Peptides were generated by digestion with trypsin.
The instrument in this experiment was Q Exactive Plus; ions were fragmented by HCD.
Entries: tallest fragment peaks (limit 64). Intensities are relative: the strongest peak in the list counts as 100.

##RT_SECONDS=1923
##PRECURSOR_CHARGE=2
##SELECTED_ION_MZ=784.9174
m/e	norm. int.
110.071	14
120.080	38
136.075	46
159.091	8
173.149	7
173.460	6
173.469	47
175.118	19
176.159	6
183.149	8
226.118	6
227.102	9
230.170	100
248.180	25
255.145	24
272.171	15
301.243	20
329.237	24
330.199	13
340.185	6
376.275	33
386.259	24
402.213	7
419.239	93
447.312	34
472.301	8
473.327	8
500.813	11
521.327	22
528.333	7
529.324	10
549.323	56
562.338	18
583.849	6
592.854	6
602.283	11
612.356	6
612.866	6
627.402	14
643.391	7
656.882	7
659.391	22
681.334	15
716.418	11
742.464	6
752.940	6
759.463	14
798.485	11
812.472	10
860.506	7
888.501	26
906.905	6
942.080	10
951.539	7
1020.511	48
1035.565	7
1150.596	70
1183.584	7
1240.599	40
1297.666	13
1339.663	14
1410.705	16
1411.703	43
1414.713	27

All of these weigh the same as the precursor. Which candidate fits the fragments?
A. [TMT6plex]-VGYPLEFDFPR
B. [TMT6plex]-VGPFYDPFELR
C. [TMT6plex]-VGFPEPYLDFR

[TMT6plex]-VGYPLEFDFPR, listed as A.

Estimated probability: 99%
Peak labels:
ion	m/z
imm. F	120.080
imm. Y	136.075
y1	175.118
tag ion	230.170
y2-NH3	255.145
y2	272.171
a1	301.243
b1	329.237
int. PLE	340.185
b2	386.259
y3-NH3	402.213
y3	419.239
a3	521.327
b3	549.323
int. PLEFD	602.283
y5	681.334
b5	759.463
a6	860.506
b6	888.501
y8	1020.511
b7	1035.565
b8	1150.596
y9	1183.584
y10	1240.599
b9	1297.666